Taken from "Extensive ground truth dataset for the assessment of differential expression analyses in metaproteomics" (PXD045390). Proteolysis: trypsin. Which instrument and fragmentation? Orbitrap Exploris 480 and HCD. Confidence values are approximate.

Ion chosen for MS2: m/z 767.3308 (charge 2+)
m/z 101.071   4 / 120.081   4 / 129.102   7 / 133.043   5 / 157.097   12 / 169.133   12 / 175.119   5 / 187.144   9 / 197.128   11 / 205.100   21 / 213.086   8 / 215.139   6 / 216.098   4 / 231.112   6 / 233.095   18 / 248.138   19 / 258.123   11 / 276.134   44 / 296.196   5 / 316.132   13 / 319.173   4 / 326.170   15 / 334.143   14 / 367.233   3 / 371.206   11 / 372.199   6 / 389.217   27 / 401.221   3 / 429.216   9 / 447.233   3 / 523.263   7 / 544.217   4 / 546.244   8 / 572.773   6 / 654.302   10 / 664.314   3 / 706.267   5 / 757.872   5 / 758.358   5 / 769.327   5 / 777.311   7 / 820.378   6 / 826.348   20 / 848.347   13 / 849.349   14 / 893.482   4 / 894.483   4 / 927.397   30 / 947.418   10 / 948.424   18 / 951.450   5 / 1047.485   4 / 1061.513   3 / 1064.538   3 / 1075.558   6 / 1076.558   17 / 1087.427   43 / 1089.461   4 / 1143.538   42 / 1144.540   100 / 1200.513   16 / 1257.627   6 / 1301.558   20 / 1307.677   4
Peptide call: TMTLC[Carbamidomethyl]TGDMGFGSR
Confidence: 99%
Explained intensity: 32%; Measured neutral mass: 1532.647 Da; Order not shown by the fragments: T1-M2, G10-F11, G12-S13
Ion assignments: y10 1087.43 | y9 927.40 | a2 205.10 | y8 826.35 | y12 1301.56 | b2 233.10 | y11 1200.51 | b3 334.14 | b3-H2O 316.13 | y6 654.30 | b4-H2O 429.22 | y5 523.26 | y1 175.12 | y7 769.33 | imm C(cam) 133.04 | imm F 120.08 | y10(2+) 544.22 | y3 319.17
Another precursor seems to contribute: QFIPVVAAC[Carbamidomethyl]PGC[Carbamidomethyl]GR, charge 2, m/z 766.37; its peaks: b2 276.13 | b3 389.22 | y5 546.24 | y7 777.31 | y8 848.35 | y9 947.42 | y11 1143.54